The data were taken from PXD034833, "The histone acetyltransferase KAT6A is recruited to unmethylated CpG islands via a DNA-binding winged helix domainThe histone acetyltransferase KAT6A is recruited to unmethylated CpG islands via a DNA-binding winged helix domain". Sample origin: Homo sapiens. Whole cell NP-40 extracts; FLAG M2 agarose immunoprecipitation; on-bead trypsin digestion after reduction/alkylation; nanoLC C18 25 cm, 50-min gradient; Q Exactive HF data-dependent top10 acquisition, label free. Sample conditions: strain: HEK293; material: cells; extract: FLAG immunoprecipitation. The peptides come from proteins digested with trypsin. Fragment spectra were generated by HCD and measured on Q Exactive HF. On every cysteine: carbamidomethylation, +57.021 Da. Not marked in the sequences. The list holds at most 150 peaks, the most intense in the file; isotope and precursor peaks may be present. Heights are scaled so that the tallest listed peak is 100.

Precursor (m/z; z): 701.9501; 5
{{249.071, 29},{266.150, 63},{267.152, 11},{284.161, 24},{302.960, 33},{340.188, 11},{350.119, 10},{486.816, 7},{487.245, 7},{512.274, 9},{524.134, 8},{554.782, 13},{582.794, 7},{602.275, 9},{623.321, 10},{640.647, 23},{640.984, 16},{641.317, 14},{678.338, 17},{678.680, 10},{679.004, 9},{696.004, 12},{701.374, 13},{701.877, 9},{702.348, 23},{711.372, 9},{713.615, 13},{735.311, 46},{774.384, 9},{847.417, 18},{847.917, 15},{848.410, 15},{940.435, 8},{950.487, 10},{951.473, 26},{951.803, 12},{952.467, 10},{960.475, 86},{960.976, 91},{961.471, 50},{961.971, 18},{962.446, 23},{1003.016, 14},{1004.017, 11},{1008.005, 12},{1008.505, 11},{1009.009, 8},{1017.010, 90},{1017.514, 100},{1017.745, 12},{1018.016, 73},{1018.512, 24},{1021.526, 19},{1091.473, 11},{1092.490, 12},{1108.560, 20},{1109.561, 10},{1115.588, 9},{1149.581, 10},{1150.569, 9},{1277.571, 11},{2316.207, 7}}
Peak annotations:
249.071	y2
350.119	y3
735.311	y6
962.446	y8
1091.473	y9
1277.571	y11
623.321	b5
950.487	b8
1021.526	b9
1108.560	b10
554.782	b10++
847.417	b16++
960.475	b18++
640.647	b18+++
1017.010	b19++
678.338	b19+++
340.188	b3-NH3
951.473	b18-H2O++
1008.005	b19-H2O++
1149.581	b22-H2O++
266.150	int PVS-H2O
284.161	int PVS
267.152	int PVS-H2O 13C
640.984	b18+++ 13C
641.317	b18+++ 13C2
847.917	b16++ 13C
960.976	b18++ 13C
961.471	b18++ 13C2
961.971	b18++ 13C3
1008.505	b19-H2O++ 13C
1009.009	b19-H2O++ 13C2
1017.514	b19++ 13C
1018.016	b19++ 13C2
1018.512	b19++ 13C3
1109.561	b10 13C
Sequences that fit:
* VKEEHLDVASPDKASSPELPVSVENIKQETDD, 90%
Modified residues: none
Elemental formula: C149H241N39O58
Intensity explained: 77%
Protein match: Lethal(3)malignant brain tumor-like protein 2 (L3MBTL2, Q969R5)
Protein's organism: Homo sapiens
Neutral mass: 3504.714 Da